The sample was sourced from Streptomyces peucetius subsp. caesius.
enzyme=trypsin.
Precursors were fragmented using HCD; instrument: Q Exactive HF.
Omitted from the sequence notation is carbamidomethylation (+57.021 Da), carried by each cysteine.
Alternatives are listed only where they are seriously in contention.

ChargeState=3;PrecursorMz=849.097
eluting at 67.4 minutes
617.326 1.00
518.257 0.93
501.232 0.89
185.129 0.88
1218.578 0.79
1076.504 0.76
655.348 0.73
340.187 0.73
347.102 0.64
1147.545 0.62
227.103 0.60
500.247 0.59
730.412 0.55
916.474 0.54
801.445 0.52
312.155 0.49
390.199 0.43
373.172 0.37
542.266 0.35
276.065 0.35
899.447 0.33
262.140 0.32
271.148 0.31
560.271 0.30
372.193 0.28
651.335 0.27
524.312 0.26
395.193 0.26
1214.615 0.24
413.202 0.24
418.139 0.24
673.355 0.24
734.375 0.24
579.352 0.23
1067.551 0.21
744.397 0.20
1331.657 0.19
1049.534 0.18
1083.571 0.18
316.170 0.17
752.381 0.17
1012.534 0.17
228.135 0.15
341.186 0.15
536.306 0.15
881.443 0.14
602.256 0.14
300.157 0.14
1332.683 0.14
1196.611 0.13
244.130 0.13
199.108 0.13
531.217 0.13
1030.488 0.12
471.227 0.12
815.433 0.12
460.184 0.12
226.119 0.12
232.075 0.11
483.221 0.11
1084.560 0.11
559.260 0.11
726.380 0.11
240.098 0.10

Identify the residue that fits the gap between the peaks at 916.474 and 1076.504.
Delta = 160.030; match: cysteine (C) with carbamidomethylation (residue mass 160.031).

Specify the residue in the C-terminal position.
K, that is, lysine.

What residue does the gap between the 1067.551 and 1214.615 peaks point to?
Between the peaks lies a gap of 147.064, matching phenylalanine (F), for which the residue mass is 147.068.

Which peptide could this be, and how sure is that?
LAMPELPVDTFIAACDALVQQDK
Probability: 99%

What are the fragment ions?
{"262.140": "y2", "390.199": "y3", "518.257": "y4", "617.326": "y5", "730.412": "y6", "801.445": "y7", "916.474": "y8", "1076.504": "y9", "1147.545": "y10", "1218.578": "y11", "1331.657": "y12", "185.129": "b2", "316.170": "b3", "542.266": "b5", "655.348": "b6", "1067.551": "b10", "1214.615": "b11", "244.130": "y2-H2O", "373.172": "y3-NH3", "500.247": "y4-H2O", "501.232": "y4-NH3", "300.157": "y5-H2O 2+", "899.447": "y8-NH3", "1049.534": "b10-H2O", "1196.611": "b11-H2O", "199.108": "int(PE-CO)", "227.103": "int(PE)", "228.135": "int(VQ)", "232.075": "int(AC)", "276.065": "int(CD)", "312.155": "int(PVD)", "340.187": "int(PEL)", "347.102": "int(ACD)", "413.202": "int(PVDT)", "418.139": "int(AACD)", "460.184": "int(CDAL)", "471.227": "int(MPEL)", "536.306": "int(PELPV)", "560.271": "int(PVDTF)", "651.335": "int(PELPVD)", "673.355": "int(PVDTFI)"}